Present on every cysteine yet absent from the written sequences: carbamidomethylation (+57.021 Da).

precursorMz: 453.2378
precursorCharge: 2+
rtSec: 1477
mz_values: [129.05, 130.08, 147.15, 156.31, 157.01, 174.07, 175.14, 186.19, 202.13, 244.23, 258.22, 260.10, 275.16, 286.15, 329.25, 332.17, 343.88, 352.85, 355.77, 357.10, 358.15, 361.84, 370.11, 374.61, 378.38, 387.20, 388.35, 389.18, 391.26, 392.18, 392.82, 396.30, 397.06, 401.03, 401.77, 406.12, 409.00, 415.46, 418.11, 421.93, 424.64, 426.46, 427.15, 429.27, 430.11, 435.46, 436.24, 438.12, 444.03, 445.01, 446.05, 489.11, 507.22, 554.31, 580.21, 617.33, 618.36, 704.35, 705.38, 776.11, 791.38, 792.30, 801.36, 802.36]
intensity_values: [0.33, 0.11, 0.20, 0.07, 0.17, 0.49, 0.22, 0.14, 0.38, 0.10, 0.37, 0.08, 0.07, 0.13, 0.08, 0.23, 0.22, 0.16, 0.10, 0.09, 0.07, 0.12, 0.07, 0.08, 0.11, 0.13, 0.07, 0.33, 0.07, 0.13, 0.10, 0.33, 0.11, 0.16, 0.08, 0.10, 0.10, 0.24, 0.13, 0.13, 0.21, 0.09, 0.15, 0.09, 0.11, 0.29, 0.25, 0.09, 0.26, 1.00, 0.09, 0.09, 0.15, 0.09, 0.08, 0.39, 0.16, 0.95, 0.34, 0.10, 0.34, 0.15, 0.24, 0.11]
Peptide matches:
1. NSSGDIGKK, probability 99%
Modified residues: none
Elemental formula: C36H64N12O15
Error: -0.4 ppm
Bond coverage: 6 of 8
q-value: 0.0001
From protein: SPARC-related modular calcium-binding protein 2 (Smoc2, Q8CD91)
Position in protein: 362-370
Species: Mus musculus
Neutral mass: 904.461 Da
Order taken from the database: G4-I6
Ions assigned: y1-H2O = 129.05, y1 = 147.15, a2 = 174.07, b2 = 202.13, y2 = 275.16, y3 = 332.17, y7^2+ = 352.85, y8^2+ = 396.30, p-NH3^2+ = 445.01, y6 = 617.33, y6 iso1 = 618.36, y7 = 704.35, y7 iso1 = 705.38, y8 = 791.38, y8 iso1 = 792.30

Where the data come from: The sample originates from Mus musculus. Sample details: material: foetal testis; time: embryonic day 16.5; genotype: Spocd1 HA-tagged (Spocd1HA/+); treatment: benzonase; extract: anti-HA immunoprecipitation. Enzyme used for proteolysis: trypsin. Peptides were fragmented with HCD and the spectra were recorded on Orbitrap Fusion Lumos. Fragment masses are of low resolution, good to about 0.5 m/z.